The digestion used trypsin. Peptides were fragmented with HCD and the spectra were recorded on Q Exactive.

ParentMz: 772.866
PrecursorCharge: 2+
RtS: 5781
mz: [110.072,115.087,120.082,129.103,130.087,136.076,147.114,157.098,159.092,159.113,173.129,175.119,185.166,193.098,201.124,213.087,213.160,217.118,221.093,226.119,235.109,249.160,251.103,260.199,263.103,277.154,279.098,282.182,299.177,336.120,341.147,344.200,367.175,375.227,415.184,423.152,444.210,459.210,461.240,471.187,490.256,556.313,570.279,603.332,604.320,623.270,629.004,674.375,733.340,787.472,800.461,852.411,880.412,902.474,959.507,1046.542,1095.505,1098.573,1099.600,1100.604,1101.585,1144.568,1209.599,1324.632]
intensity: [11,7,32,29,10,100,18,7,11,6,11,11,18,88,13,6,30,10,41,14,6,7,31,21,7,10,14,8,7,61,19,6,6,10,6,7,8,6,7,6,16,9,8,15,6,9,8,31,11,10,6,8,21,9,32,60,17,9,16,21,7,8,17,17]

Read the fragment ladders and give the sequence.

Precursor at m/z 772.866 and 2+, hence neutral mass 1543.717 Da.

y fragments, read from the C-terminus, starting with one water and one proton (19.018):
y1 147.114: +128.096 = K
y2 260.199: +113.085 = L/I
y3 375.227: +115.028 = D
y4 490.256: +115.029 = D
y5 603.332: +113.076 = L/I
y6 674.375: +71.043 = A
y? 959.507: +285.132 = a mass that would fit E + R, or V + W
y? 1046.542: +87.035 = S
y? 1209.599: +163.057 = Y
y? 1324.632: +115.033 = D
End of the y ladder to MH+: 220.09 = a mass that would fit G + Y

b series, reading in from the N-terminus, initial value a proton (1.007):
b2 221.093: +220.086 = a mass that would fit G + Y
b3 336.120: +115.027 = D

These singly charged ions give only part of the sequence: [220.086]DYS[285.132]ALDDLK. Read L as L or I.

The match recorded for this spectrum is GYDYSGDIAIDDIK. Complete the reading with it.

220.086: GY, 220.085 by calculation
285.132: GDI, 285.132 by calculation
Total: 1543.704 Da calculated, 1543.717 Da from the precursor.

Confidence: 0.99
Explained peaks:
m/z 129.103: y1-H2O+
m/z 130.087: y1-NH3+
m/z 136.076: immonium Y
m/z 147.114: y1+
m/z 193.098: a2+
m/z 221.093: b2+
m/z 251.103: internal YS
m/z 260.199: y2+
m/z 279.098: internal YD
m/z 336.120: b3+
m/z 375.227: y3+
m/z 415.184: internal AIDD
m/z 423.152: internal DYSG
m/z 490.256: y4+
m/z 603.332: y5+
m/z 674.375: y6+
m/z 959.507: y9+
m/z 1046.542: y10+
m/z 1209.599: y11+
m/z 1324.632: y12+